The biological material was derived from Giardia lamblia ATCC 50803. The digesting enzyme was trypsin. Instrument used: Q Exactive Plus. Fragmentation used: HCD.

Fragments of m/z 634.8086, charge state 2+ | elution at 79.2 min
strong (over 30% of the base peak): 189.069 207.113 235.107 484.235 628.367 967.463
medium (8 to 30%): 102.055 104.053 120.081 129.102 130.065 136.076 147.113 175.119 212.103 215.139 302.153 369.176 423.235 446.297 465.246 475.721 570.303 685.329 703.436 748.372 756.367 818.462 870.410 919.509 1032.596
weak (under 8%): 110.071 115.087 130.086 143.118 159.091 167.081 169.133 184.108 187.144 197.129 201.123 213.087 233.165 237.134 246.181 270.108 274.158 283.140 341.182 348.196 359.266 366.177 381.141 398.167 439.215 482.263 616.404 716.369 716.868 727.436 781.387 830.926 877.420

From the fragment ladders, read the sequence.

A neutral mass of 1267.603 Da follows from the precursor at m/z 634.8086 with charge 2+.

Take water plus a proton (19.018) as the start and read the y series from the C-terminus:
y1 175.119: +156.101 = R
y3 423.235: +248.116 = possibly F + T
y4 570.303: +147.068 = F
y5 685.329: +115.026 = D
y6 756.367: +71.038 = A
y7 870.410: +114.043 = N
y8 967.463: +97.053 = P
Last y ion to whole peptide (MH+): 301.15 = an unassigned stretch

The b series is read from the N-terminus and starts from a proton (1.007):
b2 189.069: +188.062 = possibly G + M, or S + T
b3 302.153: +113.084 = L/I

That gives (188.062 Da)LPNADF(248.116 Da)R; these steps do not settle the rest. L = Leu or Ile.

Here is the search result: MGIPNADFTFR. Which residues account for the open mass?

188.062: MG, 188.062 by calculation
248.116: TF, 248.116 by calculation
The whole peptide comes to 1267.602 Da, against 1267.603 measured.

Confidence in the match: almost certain
Ion assignments: 104.053 imm M; 120.081 imm F; 175.119 y1; 189.069 b2; 274.158 a3; 283.140 int(PNA); 302.153 b3; 398.167 int(PNAD); 423.235 y3; 475.721 y8-NH3^2; 484.235 y8^2; 570.303 y4; 685.329 y5; 756.367 y6; 870.410 y7; 967.463 y8